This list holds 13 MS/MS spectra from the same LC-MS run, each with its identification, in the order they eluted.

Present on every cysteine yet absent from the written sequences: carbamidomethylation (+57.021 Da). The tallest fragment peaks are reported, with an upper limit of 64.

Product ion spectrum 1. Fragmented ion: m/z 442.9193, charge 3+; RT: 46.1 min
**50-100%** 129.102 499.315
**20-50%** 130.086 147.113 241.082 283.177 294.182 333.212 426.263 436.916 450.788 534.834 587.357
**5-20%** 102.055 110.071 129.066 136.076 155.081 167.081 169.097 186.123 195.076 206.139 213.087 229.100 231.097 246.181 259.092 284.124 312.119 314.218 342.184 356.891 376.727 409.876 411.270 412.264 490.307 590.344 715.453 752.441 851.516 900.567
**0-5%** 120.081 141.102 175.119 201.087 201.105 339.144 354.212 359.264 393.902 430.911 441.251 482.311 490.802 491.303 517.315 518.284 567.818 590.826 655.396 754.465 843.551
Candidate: EEAPGKKPMLVK (0.99)
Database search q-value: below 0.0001; Organism: Nematostella vectensis
Peaks accounted for: 499.315 = y9 2+; 129.102 = y1-H2O; 147.113 = y1; 333.212 = y9 3+; 436.916 = precursor-H2O 3+; 241.082 = b2-H2O; 450.788 = y8 2+; 534.834 = y10 2+; 587.357 = y5; 130.086 = y1-NH3; 283.177 = int. PGK; 294.182 = y5 2+; 356.891 = y10 3+; 102.055 = a1; 186.123 = int. GK; 246.181 = y2; 231.097 = a2; 411.270 = int. PGKK; 715.453 = y6; 259.092 = b2; 312.119 = b3-H2O; 342.184 = int. PML; 229.100 = int. PM; 169.097 = int. AP; 155.081 = int. PG; 490.307 = y4; 314.218 = int. GKK; 900.567 = y8; 590.344 = y11-H2O 2+; 441.251 = int. PMLV; 201.105 = int. PM-CO; 359.264 = y3; 354.212 = int. APGK; 141.102 = int. AP-CO; 491.303 = y9-NH3 2+ isotope; 590.826 = b11 2+; 843.551 = y7; 490.802 = y9-NH3 2+; 201.087 = int. EA

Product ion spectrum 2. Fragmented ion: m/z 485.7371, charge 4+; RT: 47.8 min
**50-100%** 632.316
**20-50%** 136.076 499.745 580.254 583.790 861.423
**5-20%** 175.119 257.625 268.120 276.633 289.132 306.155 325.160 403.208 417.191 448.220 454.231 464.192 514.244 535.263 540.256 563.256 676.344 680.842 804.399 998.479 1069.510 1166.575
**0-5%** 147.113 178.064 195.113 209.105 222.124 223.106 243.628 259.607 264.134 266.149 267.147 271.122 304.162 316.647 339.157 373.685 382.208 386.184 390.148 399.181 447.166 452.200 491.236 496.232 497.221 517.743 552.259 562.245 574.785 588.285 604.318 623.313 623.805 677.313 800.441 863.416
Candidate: CKQYPPPAHGQIVCER (0.99)
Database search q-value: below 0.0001; Organism: Nematostella vectensis
Peaks accounted for: 632.316 = y11 2+; 136.076 = imm(Y); 583.790 = y10 2+; 499.745 = y8 2+; 861.423 = y7; 580.254 = b4; 417.191 = b3; 680.842 = y12 2+; 464.192 = y3; 563.256 = y4; 175.119 = y1; 1166.575 = y10; 998.479 = y8; 676.344 = y5; 540.256 = b9 2+; 804.399 = y6; 454.231 = y12 3+; 535.263 = y9 2+; 289.132 = b2; 306.155 = int. PAH; 1069.510 = y9; 403.208 = int. PPAH; 339.157 = b5 2+; 623.313 = y11-H2O 2+; 677.313 = b5; 209.105 = int. AH; 271.122 = b2-H2O; 574.785 = y10-H2O 2+; 491.236 = y8-NH3 2+; 266.149 = int. PPA; 399.181 = b3-H2O; 552.259 = a4; 195.113 = int. PP; 304.162 = y2; 588.285 = int. PPAHGQ; 447.166 = y3-NH3; 562.245 = b4-H2O; 604.318 = int. PAHGQI

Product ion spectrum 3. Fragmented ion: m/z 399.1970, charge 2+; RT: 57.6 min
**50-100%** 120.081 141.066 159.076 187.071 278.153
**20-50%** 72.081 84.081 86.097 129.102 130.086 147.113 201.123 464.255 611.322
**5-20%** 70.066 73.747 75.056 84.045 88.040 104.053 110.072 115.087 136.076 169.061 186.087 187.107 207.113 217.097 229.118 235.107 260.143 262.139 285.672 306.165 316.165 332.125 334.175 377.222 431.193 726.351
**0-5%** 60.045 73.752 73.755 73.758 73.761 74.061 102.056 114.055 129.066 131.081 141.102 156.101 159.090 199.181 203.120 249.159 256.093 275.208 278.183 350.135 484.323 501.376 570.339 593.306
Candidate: ADFSVMK (0.99)
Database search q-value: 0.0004
Peaks accounted for: 120.081 = imm(F); 159.076 = a2; 278.153 = y2; 187.071 = b2; 147.113 = y1; 129.102 = y1-H2O; 611.322 = y5; 72.081 = imm(V); 464.255 = y4; 130.086 = y1-NH3; 84.081 = imm(K-NH3); 316.165 = int. FSV-H2O; 377.222 = y3; 235.107 = int. FS; 104.053 = imm(M); 334.175 = int. FSV; 726.351 = y6; 88.040 = imm(D); 169.061 = b2-H2O; 332.125 = int. DFS-H2O; 306.165 = y5 2+; 217.097 = int. FS-H2O; 187.107 = int. SV; 207.113 = int. FS-CO; 260.143 = y2-H2O; 350.135 = int. DFS; 60.045 = imm(S); 593.306 = y5-H2O

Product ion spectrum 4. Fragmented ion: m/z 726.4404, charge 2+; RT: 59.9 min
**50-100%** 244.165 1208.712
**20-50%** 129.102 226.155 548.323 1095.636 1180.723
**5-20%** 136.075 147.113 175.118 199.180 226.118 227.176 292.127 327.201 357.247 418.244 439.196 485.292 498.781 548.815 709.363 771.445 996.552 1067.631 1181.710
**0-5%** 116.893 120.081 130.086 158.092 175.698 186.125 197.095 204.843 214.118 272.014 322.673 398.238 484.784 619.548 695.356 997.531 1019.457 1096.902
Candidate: ILYRPQPQVLPK (0.99)
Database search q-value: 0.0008; Organism: Nematostella vectensis
Peaks accounted for: 244.165 = y2; 1208.712 = b10; 1180.723 = a10; 129.102 = y1-H2O; 226.155 = y2-H2O; 1095.636 = b9; 548.323 = b9 2+; 147.113 = y1; 498.781 = b8 2+; 771.445 = b6; 996.552 = b8; 199.180 = a2; 226.118 = int. PQ; 357.247 = y3; 1067.631 = a9; 136.075 = imm(Y); 227.176 = b2; 130.086 = y1-NH3

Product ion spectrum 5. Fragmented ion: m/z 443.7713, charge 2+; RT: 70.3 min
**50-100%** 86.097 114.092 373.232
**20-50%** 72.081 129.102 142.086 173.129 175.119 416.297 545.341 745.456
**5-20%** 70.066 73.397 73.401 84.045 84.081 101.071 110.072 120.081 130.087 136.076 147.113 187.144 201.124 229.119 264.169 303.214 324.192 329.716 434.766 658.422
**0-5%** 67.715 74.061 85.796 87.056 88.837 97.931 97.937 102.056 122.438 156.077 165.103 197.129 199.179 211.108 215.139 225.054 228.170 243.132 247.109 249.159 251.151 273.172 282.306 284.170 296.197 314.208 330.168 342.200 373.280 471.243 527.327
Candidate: [Acetyl]-VSLELKR (0.99)
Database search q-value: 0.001; Organism: Nematostella vectensis
Peaks accounted for: 114.092 = a1; 86.097 = imm(L/I); 373.232 = y6 2+; 545.341 = y4; 72.081 = imm(V); 142.086 = b1; 745.456 = y6; 416.297 = y3; 175.119 = y1; 329.716 = y5 2+; 229.119 = b2; 201.124 = a2; 84.081 = imm(K-NH3); 658.422 = y5; 264.169 = y4-H2O 2+; 84.045 = imm(E-H2O); 434.766 = precursor-H2O 2+; 303.214 = y2; 324.192 = b3-H2O; 211.108 = b2-H2O; 330.168 = int. SLE; 215.139 = int. LE-CO; 342.200 = b3; 527.327 = y4-H2O; 314.208 = a3; 471.243 = b4; 243.132 = int. LE; 102.056 = imm(E); 273.172 = y4 2+

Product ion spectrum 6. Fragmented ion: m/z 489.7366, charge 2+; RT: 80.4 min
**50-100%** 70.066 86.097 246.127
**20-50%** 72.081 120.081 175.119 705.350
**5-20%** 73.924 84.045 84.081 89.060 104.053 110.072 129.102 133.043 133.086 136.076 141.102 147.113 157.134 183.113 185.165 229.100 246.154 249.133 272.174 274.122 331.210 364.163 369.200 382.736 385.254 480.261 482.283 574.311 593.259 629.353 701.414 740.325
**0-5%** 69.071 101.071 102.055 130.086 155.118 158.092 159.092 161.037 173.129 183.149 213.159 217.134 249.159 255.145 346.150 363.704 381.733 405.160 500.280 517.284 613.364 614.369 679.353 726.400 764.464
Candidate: CLMGWGVR (0.99)
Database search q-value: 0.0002; Organism: Nematostella vectensis
Peaks accounted for: 86.097 = imm(L/I); 246.127 = a2; 705.350 = y6; 175.119 = y1; 72.081 = imm(V); 574.311 = y5; 274.122 = b2; 133.043 = a1; 104.053 = imm(M); 331.210 = y3; 159.092 = imm(W); 158.092 = y1-NH3; 405.160 = b3; 517.284 = y4

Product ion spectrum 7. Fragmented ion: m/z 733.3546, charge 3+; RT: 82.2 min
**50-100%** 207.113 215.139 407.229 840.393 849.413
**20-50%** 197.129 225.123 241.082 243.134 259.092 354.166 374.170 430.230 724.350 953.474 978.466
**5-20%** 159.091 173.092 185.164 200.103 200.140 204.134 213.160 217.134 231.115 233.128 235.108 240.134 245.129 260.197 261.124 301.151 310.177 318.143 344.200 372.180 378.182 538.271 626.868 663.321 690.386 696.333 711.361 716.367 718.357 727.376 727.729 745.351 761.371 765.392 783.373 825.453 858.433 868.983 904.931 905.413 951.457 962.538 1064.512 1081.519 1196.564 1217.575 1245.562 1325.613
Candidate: EIEEPFEKDQIGSSAMPYK (0.90)
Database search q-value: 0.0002; Organism: Nematostella vectensis
Peaks accounted for: 407.229 = y3; 840.393 = y8; 215.139 = a2; 849.413 = y15 2+; 259.092 = int. EE; 225.123 = b2-H2O; 241.082 = int. EE-H2O; 354.166 = b3-H2O; 978.466 = y17 2+; 243.134 = b2; 953.474 = y9; 374.170 = int. EPF; 217.134 = int. PF-CO; 745.351 = b6; 1196.564 = y11; 783.373 = y7; 538.271 = y4; 904.931 = y16-H2O 2+; 372.180 = b3; 245.129 = int. PF; 310.177 = y2; 261.124 = y4-NH3 2+; 905.413 = y16-NH3 2+; 1217.575 = a10; 718.357 = y13-H2O 2+; 1245.562 = b10; 1064.512 = y10-NH3; 696.333 = y6

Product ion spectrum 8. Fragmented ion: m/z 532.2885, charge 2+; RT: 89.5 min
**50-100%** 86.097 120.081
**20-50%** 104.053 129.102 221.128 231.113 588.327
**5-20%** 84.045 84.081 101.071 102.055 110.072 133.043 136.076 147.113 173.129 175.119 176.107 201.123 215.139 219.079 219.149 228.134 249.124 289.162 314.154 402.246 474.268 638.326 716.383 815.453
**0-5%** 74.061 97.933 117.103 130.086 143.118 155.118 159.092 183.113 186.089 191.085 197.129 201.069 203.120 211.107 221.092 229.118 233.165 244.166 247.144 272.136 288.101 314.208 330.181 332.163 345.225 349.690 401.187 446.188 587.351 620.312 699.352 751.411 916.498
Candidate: FTVQWLNR (0.99)
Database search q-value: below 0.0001; Organism: Nematostella vectensis
Peaks accounted for: 120.081 = imm(F); 86.097 = imm(L/I); 221.128 = a2; 588.327 = y4; 231.113 = b2-H2O; 716.383 = y5; 815.453 = y6; 249.124 = b2; 201.123 = int. TV; 101.071 = imm(Q); 84.045 = imm(Q-NH3); 173.129 = int. TV-CO; 175.119 = y1; 228.134 = int. VQ; 402.246 = y3; 289.162 = y2; 330.181 = b3-H2O; 183.113 = int. TV-H2O; 74.061 = imm(T); 699.352 = y5-NH3; 916.498 = y7; 159.092 = imm(W); 272.136 = y2-NH3

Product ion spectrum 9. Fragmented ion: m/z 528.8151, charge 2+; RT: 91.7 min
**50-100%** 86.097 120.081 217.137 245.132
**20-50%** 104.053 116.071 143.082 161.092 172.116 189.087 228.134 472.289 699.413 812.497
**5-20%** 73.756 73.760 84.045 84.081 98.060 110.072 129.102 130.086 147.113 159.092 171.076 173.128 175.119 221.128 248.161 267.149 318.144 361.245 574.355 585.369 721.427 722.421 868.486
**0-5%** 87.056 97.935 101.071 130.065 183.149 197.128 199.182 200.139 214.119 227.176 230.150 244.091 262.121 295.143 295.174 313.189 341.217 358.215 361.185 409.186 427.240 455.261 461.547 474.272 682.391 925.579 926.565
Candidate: MLLNLPVTR (0.99)
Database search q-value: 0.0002; Organism: Nematostella vectensis
Peaks accounted for: 217.137 = a2; 86.097 = imm(L/I); 245.132 = b2; 472.289 = y4; 812.497 = y7; 699.413 = y6; 104.053 = imm(M); 228.134 = y4-NH3 2+; 585.369 = y5; 175.119 = y1; 341.217 = int. LLN; 87.056 = imm(N); 227.176 = int. LL; 358.215 = b3; 455.261 = y4-NH3; 925.579 = y8; 682.391 = b6; 197.128 = int. PV

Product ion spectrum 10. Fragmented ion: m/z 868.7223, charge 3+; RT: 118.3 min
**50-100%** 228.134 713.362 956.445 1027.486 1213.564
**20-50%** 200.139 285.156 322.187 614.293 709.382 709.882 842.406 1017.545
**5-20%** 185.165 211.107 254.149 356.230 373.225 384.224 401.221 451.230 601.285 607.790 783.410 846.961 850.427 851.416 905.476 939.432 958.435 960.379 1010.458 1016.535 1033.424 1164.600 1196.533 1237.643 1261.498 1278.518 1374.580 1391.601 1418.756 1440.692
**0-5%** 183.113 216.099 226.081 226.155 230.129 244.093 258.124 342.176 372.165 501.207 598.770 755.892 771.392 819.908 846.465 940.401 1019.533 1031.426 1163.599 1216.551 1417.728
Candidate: NLGVSSGCSNGMGGIWANEVYEFR (0.99)
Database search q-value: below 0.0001; Organism: Nematostella vectensis
Peaks accounted for: 1213.564 = y9; 956.445 = y7; 1027.486 = y8; 228.134 = b2; 713.362 = y5; 614.293 = y4; 322.187 = y2; 200.139 = a2; 285.156 = b3; 842.406 = y6; 451.230 = y3; 1278.518 = b14; 1440.692 = y12; 384.224 = b4; 1196.533 = y9-NH3; 1391.601 = b15; 1261.498 = b14-NH3; 1010.458 = y8-NH3; 356.230 = a4; 1374.580 = b15-NH3; 211.107 = b2-NH3; 230.129 = int. WA-CO; 258.124 = int. WA; 372.165 = int. WAN; 244.093 = int. NE; 226.081 = int. NE-H2O; 598.770 = y9-NH3 2+; 501.207 = int. WANE; 216.099 = int. NE-CO

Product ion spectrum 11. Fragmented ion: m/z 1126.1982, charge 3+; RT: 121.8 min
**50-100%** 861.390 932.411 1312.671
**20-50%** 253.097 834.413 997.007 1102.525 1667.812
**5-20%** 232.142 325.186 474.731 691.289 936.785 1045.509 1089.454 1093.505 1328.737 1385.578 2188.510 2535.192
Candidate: YVDDDGNITTQYPLNPNGSPLGIAGLCSPDGR (0.90)
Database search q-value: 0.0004; Organism: Nematostella vectensis
Peaks accounted for: 1312.671 = y13; 932.411 = y9; 861.390 = y8; 1102.525 = y11; 834.413 = y17 2+; 1667.812 = y17; 1045.509 = y10; 232.142 = y2; 1385.578 = b12; 325.186 = int. PLN; 691.289 = y6

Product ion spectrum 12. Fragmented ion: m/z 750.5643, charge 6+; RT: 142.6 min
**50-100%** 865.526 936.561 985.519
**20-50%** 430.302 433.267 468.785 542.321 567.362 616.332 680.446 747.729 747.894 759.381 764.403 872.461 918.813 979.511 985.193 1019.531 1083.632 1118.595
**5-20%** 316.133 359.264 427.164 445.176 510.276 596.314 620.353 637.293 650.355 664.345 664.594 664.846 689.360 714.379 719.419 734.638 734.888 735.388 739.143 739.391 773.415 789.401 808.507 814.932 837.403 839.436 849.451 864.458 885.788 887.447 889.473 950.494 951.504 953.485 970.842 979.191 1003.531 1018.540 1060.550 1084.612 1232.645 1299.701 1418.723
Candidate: QAGSIRYIFVNWKMVEVLAEEAHVVTPMSEFAGQIHAIVK (0.90)
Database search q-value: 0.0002; Organism: Nematostella vectensis
Peaks accounted for: 865.526 = y8; 936.561 = y9; 567.362 = y5; 747.894 = precursor-NH3 6+ isotope; 764.403 = y14 2+; 680.446 = y6; 872.461 = b8-NH3; 747.729 = precursor-NH3 6+; 468.785 = y9 2+; 1083.632 = y10; 433.267 = y8 2+; 616.332 = b11-H2O 2+; 759.381 = b7-NH3; 1019.531 = b9-NH3; 542.321 = y10 2+; 1118.595 = b10-NH3; 430.302 = y4; 650.355 = y12 2+; 1232.645 = b21 2+; 773.415 = b13-H2O 2+; 953.485 = b16-NH3 2+; 814.932 = y15 2+; 316.133 = int. PMS; 596.314 = b6-NH3; 1418.723 = b12-NH3; 839.436 = b14-NH3 2+; 359.264 = y3; 808.507 = y7; 864.458 = y16 2+; 1299.701 = y12; 510.276 = b9-NH3 2+; 445.176 = int. PMSE; 1018.540 = b9-H2O

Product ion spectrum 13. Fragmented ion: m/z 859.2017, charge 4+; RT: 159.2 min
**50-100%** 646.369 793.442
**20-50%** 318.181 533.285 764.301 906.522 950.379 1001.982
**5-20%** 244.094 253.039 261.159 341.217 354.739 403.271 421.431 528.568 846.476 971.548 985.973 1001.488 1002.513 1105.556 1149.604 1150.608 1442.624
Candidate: LFGIAGDTNISGDQQQKLDVLANELFINMLR (0.90)
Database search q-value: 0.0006; Organism: Nematostella vectensis
Peaks accounted for: 793.442 = y6; 646.369 = y5; 906.522 = y7; 533.285 = y4; 318.181 = b3; 1001.982 = b19 2+ isotope; 244.094 = int. DQ; 261.159 = b2; 1150.608 = y9 isotope; 1149.604 = y9; 1001.488 = b19 2+; 1002.513 = b10

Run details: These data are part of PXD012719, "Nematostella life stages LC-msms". Sample origin: Nematostella vectensis. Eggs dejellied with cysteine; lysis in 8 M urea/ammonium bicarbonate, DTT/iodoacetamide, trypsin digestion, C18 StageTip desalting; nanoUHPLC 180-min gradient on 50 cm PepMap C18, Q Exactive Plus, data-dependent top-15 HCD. Protease used: trypsin. For these spectra the fragmentation method was HCD.